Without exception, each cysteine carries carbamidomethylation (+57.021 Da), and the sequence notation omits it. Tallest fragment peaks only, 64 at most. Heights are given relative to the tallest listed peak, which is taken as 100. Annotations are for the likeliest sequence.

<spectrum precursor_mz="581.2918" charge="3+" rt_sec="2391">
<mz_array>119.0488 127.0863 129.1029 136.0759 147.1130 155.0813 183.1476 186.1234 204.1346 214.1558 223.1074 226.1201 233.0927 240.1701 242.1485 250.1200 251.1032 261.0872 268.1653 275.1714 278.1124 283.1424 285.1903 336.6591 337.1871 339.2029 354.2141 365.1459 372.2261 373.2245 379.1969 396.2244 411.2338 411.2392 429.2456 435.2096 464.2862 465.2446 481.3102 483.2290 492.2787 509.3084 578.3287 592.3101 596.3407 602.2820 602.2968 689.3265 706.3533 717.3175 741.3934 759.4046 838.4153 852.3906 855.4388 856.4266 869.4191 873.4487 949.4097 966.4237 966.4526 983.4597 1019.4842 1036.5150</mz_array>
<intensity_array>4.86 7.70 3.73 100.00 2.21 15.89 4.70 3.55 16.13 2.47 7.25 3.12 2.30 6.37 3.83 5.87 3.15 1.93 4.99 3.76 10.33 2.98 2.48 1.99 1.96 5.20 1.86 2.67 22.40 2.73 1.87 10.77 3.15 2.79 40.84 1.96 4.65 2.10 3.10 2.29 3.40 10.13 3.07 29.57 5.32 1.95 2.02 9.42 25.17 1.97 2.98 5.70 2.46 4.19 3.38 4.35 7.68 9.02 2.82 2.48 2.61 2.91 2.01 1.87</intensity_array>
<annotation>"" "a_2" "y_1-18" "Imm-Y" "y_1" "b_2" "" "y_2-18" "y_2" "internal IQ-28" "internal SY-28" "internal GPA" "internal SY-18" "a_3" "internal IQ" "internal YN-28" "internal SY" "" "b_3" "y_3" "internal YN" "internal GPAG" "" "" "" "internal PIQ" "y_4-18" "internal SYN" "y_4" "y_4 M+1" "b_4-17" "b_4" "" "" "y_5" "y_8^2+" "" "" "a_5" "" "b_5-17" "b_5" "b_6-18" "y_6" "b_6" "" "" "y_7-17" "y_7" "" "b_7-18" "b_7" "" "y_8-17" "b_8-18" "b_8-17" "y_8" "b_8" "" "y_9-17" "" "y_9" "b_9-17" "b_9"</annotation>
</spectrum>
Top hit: GPIQISYNYNYGPAGK [very high]
Modified residues: none; Elemental formula: C80H116N20O24; Share of listed intensity explained: 90%; Bonds covered: 14 of 15; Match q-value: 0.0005; Measured neutral mass: 1740.854 Da

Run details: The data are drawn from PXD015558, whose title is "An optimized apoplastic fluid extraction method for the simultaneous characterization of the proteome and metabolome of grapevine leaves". The biological source of the sample is Vitis vinifera. Sample details: material: leaf apoplastic fluid; extract: apoplastic proteins, methanol/ammonium acetate precipitated, in-gel trypsin digest. Protease for the digest: trypsin. MS/MS acquired on TripleTOF 6600.